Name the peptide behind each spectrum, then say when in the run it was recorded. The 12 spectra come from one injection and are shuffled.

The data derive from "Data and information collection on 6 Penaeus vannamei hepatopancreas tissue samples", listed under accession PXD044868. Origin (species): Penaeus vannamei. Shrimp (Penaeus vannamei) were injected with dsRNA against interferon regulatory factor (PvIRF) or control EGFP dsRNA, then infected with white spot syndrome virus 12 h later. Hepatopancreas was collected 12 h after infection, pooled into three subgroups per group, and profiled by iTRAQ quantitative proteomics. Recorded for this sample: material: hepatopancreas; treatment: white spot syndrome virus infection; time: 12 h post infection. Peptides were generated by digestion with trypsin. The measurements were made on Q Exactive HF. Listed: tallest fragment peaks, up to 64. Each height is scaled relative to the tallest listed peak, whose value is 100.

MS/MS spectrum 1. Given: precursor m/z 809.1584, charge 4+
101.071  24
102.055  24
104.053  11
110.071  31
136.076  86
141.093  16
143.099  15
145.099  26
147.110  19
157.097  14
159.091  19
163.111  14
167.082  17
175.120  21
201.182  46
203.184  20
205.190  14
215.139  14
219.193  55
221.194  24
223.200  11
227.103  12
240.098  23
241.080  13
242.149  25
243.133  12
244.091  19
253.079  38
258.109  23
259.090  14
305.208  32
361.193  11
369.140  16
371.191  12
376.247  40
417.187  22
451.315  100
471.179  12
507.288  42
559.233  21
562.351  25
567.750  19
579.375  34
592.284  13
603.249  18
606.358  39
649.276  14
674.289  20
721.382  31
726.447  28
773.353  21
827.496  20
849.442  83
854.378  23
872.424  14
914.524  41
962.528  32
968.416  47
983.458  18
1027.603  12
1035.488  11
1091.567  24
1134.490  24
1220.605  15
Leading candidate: [iTRAQ8plex]-AMVDQIEEQC[Carbamidomethyl]AEQELQLSTFQK[iTRAQ8plex] [near certain]
Labelled peaks: y(1) = 451.315, y(2) = 579.375, y(3) = 726.447, y(4) = 827.496, y(5) = 914.524, y(6) = 1027.603, b(1) = 376.247, b(2) = 507.288, b(3) = 606.358, b(4) = 721.382, b(5) = 849.442, b(6) = 962.528, b(7) = 1091.567, b(8) = 1220.605, y(2)-NH3 = 562.351, int. QIE = 371.191, imm(Q) = 101.071, imm(E) = 102.055, imm(M) = 104.053
Recorded at 51.5 min

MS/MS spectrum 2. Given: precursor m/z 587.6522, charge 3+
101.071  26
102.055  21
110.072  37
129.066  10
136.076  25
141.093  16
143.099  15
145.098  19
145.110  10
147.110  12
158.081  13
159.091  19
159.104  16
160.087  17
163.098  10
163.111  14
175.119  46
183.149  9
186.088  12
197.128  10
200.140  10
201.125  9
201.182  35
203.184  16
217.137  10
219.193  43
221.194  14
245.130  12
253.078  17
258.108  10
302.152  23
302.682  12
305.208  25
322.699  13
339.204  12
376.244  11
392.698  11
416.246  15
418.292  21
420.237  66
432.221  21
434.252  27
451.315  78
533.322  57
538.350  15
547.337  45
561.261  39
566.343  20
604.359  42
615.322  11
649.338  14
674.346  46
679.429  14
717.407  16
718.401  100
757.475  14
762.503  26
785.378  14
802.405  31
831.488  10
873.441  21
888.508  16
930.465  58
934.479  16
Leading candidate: [iTRAQ8plex]-DIANLGAQLEQER [near certain]
Labelled peaks: y(1) = 175.119, y(3) = 432.221, y(4) = 561.261, y(5) = 674.346, y(6) = 802.405, y(7) = 873.441, y(8) = 930.465, b(1) = 420.237, b(2) = 533.322, b(3) = 604.359, b(4) = 718.401, b(5) = 831.488, b(6) = 888.508, y(6)-NH3 = 785.378, y(6)-H2O^2 = 392.698, imm(Q) = 101.071, imm(E) = 102.055
Recorded at 43.8 min

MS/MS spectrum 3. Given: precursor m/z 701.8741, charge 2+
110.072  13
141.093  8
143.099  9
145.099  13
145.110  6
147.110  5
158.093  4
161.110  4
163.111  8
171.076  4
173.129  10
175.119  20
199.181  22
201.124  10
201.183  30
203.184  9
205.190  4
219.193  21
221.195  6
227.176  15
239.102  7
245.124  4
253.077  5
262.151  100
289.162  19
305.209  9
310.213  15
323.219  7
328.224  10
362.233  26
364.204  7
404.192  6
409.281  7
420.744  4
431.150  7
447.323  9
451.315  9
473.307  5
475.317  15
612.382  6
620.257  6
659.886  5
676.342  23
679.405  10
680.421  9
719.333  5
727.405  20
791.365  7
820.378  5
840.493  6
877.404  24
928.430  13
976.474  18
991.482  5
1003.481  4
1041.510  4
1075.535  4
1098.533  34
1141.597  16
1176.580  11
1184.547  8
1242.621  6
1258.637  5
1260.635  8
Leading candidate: [iTRAQ8plex]-GIHDLWDSR [near certain]
Labelled peaks: y(1) = 175.119, y(2) = 262.151, y(5) = 676.342, y(6) = 791.365, y(7) = 928.430, y(8) = 1041.510, b(1) = 362.233, b(2) = 475.317, b(3) = 612.382, b(4) = 727.405, b(4)^2 = 364.204, b(5) = 840.493, b(5)^2 = 420.744, b(7) = 1141.597, y(1)-NH3 = 158.093, y(2)-NH3 = 245.124, a(2) = 447.323, imm(H) = 110.072
Recorded at 36.0 min

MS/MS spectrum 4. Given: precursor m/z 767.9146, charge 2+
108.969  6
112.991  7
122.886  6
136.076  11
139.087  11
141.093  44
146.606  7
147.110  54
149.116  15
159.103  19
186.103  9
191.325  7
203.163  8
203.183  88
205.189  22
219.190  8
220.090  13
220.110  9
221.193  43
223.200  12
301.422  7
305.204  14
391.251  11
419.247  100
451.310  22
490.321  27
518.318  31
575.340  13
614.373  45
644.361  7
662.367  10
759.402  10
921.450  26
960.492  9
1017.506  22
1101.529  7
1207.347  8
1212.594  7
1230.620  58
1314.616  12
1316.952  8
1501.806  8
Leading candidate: [iTRAQ8plex]-NVGSGSDYK[iTRAQ8plex] [near certain]
Labelled peaks: y(1) = 451.310, y(2) = 614.373, y(6) = 960.492, y(7) = 1017.506, b(1) = 419.247, b(2) = 518.318, b(3) = 575.340, b(4) = 662.367, b(7) = 921.450, b(4)-H2O = 644.361, a(1) = 391.251, a(2) = 490.321, prec-NH3^2 = 759.402, imm(Y) = 136.076
Recorded at 22.0 min

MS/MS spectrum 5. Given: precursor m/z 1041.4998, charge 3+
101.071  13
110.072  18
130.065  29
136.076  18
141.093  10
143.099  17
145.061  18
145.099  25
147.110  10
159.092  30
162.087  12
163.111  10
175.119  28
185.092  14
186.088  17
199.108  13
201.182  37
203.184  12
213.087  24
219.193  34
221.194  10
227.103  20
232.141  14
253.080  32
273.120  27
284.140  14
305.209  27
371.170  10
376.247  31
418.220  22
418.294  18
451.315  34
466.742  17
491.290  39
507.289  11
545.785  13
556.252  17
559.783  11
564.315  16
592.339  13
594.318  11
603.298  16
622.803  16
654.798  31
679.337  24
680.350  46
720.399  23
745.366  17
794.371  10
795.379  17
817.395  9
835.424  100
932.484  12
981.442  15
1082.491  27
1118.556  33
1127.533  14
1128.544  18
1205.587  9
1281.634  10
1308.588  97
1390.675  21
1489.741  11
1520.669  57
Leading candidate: [iTRAQ8plex]-WTQDPWSGQVIPDPETGEDYVWGR [near certain]
Labelled peaks: y(1) = 175.119, y(2) = 232.141, y(3) = 418.220, y(5) = 680.350, y(6) = 795.379, y(8) = 981.442, y(9) = 1082.491, y(11) = 1308.588, y(11)^2 = 654.798, y(13) = 1520.669, b(1) = 491.290, b(2) = 592.339, b(3) = 720.399, b(4) = 835.424, b(5) = 932.484, b(6) = 1118.556, b(7) = 1205.587, b(9) = 1390.675, b(10) = 1489.741, int. SG = 145.061, int. DP-CO = 185.092, int. GQ = 186.088, int. PE-CO = 199.108, int. DP = 213.087, int. PE = 227.103, int. SGQ = 273.120, int. PW = 284.140, int. PWS = 371.170, int. PWSGQ = 556.252, imm(Q) = 101.071, imm(Y) = 136.076, imm(W) = 159.092
Recorded at 54.4 min

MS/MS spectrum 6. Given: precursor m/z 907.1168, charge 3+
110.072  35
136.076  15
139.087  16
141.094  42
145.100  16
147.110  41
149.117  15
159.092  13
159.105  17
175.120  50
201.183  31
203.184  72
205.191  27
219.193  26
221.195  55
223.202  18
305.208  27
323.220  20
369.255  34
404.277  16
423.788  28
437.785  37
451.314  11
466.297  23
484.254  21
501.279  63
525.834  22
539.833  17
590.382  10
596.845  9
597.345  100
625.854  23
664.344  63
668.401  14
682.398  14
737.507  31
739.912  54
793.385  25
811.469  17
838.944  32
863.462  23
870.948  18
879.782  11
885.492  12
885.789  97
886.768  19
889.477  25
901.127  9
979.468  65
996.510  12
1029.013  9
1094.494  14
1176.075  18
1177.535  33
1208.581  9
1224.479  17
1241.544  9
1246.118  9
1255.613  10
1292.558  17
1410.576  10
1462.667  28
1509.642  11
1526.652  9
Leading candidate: [iTRAQ8plex]-K[iTRAQ8plex]HGFDGLDM[Oxidation]DWEYPTQR [near certain]
Labelled peaks: y(1) = 175.120, y(4) = 501.279, y(5) = 664.344, y(6) = 793.385, y(7) = 979.468, y(8) = 1094.494, y(9) = 1241.544, y(12) = 1526.652, b(1) = 737.507, b(1)^2 = 369.255, b(2)^2 = 437.785, b(3)^2 = 466.297, b(4)^2 = 539.833, b(5)^2 = 597.345, b(6)^2 = 625.854, b(7)^2 = 682.398, b(8)^2 = 739.912, b(10)^2 = 870.948, y(4)-NH3 = 484.254, y(9)-NH3 = 1224.479, y(10)-CH4SO = 1292.558, y(12)-NH3 = 1509.642, prec-H2O^3 = 901.127, imm(H) = 110.072, imm(Y) = 136.076, imm(W) = 159.092
Recorded at 38.4 min

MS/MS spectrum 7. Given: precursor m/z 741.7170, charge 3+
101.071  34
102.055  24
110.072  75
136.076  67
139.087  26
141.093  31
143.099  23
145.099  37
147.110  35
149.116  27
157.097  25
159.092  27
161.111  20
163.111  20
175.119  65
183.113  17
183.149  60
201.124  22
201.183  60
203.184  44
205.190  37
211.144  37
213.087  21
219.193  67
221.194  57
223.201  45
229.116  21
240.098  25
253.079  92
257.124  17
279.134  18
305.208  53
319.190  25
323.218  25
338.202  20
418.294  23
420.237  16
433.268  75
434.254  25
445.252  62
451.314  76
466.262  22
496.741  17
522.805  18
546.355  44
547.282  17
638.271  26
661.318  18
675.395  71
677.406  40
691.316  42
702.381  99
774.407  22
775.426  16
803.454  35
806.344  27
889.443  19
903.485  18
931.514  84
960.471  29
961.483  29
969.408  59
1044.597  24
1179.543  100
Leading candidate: [iTRAQ8plex]-QLEQQLPLYDMDAAQR [near certain]
Labelled peaks: y(1) = 175.119, y(4) = 445.252, y(6) = 691.316, y(7) = 806.344, y(8) = 969.408, y(10) = 1179.543, b(1) = 433.268, b(2) = 546.355, b(3) = 675.395, b(4) = 803.454, b(5) = 931.514, b(6) = 1044.597, imm(Q) = 101.071, imm(E) = 102.055, imm(Y) = 136.076
Recorded at 46.3 min

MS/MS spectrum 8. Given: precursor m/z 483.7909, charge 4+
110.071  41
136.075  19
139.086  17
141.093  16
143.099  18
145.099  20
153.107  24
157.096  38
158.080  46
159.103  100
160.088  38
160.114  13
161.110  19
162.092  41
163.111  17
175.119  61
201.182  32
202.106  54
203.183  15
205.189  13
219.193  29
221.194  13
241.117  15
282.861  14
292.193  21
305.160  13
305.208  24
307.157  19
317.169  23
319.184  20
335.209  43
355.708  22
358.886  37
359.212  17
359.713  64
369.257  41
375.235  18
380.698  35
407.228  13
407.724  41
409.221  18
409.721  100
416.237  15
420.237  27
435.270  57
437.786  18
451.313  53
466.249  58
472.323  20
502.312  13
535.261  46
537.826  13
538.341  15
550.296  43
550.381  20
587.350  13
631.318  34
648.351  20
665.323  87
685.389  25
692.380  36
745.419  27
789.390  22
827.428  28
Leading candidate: [iTRAQ8plex]-K[iTRAQ8plex]HEAISADILAR [near certain]
Labelled peaks: y(1) = 175.119, y(4) = 472.323, y(5) = 587.350, y(7) = 745.419, b(1)^2 = 369.257, b(2)^2 = 437.786, b(2)^3 = 292.193, b(3)^2 = 502.312, b(3)^3 = 335.209, b(4)^2 = 537.826, b(4)^3 = 358.886, imm(H) = 110.071
Recorded at 30.9 min

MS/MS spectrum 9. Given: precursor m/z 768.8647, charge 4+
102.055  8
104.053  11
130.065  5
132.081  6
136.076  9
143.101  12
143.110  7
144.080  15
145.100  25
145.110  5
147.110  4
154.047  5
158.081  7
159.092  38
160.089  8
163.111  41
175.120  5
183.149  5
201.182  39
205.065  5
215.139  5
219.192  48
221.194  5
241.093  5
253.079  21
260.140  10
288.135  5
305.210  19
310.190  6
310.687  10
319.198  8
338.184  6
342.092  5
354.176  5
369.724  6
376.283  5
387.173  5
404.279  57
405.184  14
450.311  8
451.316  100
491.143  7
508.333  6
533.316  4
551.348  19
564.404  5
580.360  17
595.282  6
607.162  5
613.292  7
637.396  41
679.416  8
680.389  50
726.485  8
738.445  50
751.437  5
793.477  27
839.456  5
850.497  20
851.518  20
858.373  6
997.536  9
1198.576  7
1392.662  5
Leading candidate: [iTRAQ8plex]-VFELGM[Oxidation]GDDDANMEDDFITWK[iTRAQ8plex] [very likely]; [iTRAQ8plex]-VFELGMGDDDANM[Oxidation]EDDFITWK[iTRAQ8plex] [long shot]
Labelled peaks, assuming the first: y(1) = 451.316, y(2) = 637.396, y(2)^2 = 319.198, y(3) = 738.445, y(3)^2 = 369.724, y(4) = 851.518, b(1) = 404.279, b(2) = 551.348, b(3) = 680.389, b(4) = 793.477, b(5) = 850.497, b(6) = 997.536, y(2)-NH3^2 = 310.687, a(1) = 376.283, int. GM[Oxidation] = 205.065, int. IT = 215.139, int. TW-CO = 260.140, int. TW = 288.135, int. MEDD = 491.143, imm(E) = 102.055, imm(M) = 104.053, imm(W) = 159.092, whole tag = 305.210
Recorded at 55.0 min

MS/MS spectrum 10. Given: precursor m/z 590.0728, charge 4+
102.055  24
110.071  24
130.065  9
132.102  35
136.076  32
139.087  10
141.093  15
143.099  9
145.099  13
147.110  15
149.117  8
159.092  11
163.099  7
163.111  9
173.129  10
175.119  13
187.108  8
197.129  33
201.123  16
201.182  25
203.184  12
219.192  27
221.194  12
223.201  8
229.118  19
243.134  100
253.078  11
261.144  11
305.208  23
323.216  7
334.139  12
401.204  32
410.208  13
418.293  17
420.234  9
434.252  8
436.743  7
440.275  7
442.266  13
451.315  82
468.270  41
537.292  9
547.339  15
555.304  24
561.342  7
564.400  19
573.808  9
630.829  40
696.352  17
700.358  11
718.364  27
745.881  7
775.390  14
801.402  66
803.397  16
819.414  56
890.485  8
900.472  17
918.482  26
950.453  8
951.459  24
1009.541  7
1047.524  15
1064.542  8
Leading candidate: [iTRAQ8plex]-IEFSLDHNMVDSTIK[iTRAQ8plex] [near certain]
Labelled peaks: y(1) = 451.315, y(2) = 564.400, y(5)^2 = 434.252, b(1) = 418.293, b(2) = 547.339, b(6) = 1009.541, b(7)^2 = 573.808, b(8)^2 = 630.829, b(9)^2 = 696.352, b(10)^2 = 745.881, b(11)^2 = 803.397, imm(E) = 102.055, imm(H) = 110.071
Recorded at 46.2 min

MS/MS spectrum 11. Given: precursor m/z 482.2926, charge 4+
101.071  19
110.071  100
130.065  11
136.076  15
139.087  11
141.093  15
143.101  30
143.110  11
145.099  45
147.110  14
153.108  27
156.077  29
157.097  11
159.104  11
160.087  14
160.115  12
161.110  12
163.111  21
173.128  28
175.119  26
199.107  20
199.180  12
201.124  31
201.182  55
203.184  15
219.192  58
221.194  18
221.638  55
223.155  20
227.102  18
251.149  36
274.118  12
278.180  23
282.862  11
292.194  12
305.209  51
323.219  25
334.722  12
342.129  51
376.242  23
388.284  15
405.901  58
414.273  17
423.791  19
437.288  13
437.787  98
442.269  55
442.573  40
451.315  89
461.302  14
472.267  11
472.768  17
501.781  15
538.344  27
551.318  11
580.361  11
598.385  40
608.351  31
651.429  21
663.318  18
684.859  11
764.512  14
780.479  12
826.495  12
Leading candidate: [iTRAQ8plex]-HK[iTRAQ8plex]PEDLFK[iTRAQ8plex] [near certain]
Labelled peaks: y(1) = 451.315, y(2) = 598.385, y(4) = 826.495, b(1) = 442.269, b(1)^2 = 221.638, b(2)^2 = 437.787, b(2)^3 = 292.194, b(5)^2 = 608.351, b(5)^3 = 405.901, a(1) = 414.273, int. PED = 342.129, imm(H) = 110.071, whole tag = 305.209
Recorded at 29.3 min

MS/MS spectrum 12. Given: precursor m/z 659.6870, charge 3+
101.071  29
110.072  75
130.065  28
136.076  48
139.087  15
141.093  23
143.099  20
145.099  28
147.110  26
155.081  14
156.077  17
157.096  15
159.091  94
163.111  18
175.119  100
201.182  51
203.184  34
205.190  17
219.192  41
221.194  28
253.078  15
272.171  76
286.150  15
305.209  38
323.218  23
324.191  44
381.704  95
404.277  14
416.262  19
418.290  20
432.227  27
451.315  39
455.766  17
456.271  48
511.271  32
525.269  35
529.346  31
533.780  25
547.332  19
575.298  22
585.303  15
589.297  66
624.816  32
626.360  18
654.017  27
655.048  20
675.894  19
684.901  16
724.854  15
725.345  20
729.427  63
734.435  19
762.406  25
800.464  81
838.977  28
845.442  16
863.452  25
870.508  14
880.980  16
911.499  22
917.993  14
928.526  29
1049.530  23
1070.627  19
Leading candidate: [iTRAQ8plex]-RADDTWQAAEIIQR [near certain]
Labelled peaks: y(1) = 175.119, y(3) = 416.262, y(4) = 529.346, y(6) = 729.427, y(7) = 800.464, y(8) = 928.526, b(3)^2 = 324.191, b(4) = 762.406, b(4)^2 = 381.704, b(5) = 863.452, b(5)^2 = 432.227, b(6) = 1049.530, b(6)^2 = 525.269, b(7)^2 = 589.297, b(8)^2 = 624.816, b(10)^2 = 724.854, y(2)-NH3 = 286.150, y(8)-NH3 = 911.499, y(8)-H2O^2 = 455.766, b(5)-H2O = 845.442, prec-NH3^3 = 654.017, imm(Q) = 101.071, imm(W) = 159.091
Recorded at 37.1 min